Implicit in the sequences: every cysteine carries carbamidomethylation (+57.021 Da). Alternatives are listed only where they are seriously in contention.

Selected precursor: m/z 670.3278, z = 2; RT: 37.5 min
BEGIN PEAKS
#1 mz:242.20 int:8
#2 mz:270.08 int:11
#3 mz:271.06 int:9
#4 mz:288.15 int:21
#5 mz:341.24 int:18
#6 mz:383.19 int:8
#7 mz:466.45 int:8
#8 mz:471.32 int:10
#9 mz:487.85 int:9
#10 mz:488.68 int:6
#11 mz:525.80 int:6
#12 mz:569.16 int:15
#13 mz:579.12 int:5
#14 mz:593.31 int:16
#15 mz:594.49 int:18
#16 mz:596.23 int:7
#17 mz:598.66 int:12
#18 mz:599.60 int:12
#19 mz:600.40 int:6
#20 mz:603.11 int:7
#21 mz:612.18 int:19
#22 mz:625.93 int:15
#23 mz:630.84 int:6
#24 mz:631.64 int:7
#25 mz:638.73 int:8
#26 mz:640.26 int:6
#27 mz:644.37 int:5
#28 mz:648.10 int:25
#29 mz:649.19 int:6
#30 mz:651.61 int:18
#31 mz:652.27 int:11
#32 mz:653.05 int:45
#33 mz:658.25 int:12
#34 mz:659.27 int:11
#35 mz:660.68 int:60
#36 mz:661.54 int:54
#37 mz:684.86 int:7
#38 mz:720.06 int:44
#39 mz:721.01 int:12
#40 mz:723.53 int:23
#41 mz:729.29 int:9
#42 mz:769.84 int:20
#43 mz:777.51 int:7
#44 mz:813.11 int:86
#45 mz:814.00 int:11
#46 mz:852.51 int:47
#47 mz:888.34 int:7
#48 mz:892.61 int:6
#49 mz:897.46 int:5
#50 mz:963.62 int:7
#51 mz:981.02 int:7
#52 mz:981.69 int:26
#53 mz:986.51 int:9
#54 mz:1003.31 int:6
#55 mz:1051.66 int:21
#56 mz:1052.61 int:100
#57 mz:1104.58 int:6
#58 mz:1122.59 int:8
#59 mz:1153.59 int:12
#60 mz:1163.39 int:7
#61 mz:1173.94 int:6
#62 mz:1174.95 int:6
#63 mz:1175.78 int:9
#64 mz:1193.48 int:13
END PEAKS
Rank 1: WTAEEEQELAK[+6.0201] [0.99]
Modified residues: a heavy SILAC label on K11
Chemical formula: C52[13C]6H88N14O22
Error: +0.9 ppm
Explained intensity: 29%
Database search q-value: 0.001
Source protein: DNA-binding protein REB1 (REB1, P21538)
Protein positions: 478-488
Neutral mass: 1338.641 Da
Matched peaks: 1052.61 y9, 852.51 y7, 981.69 y8, 723.53 y6, 288.15 b2, 341.24 b3-H2O, 594.49 y5, 1153.59 y10, 270.08 b2-H2O, 986.51 b8-NH3, 466.45 y4, 963.62 y8-H2O, 1003.31 b8

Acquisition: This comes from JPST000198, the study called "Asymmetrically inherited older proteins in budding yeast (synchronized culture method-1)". The biological source of the sample is Saccharomyces cerevisiae. Sample conditions: material: mother cells; treatment: alpha-factor synchronization; time: one cell cycle after G1 release; fraction: fraction 2. The digesting enzyme was trypsin. Recorded on LTQ Orbitrap. Fragment tolerance: 0.5 m/z.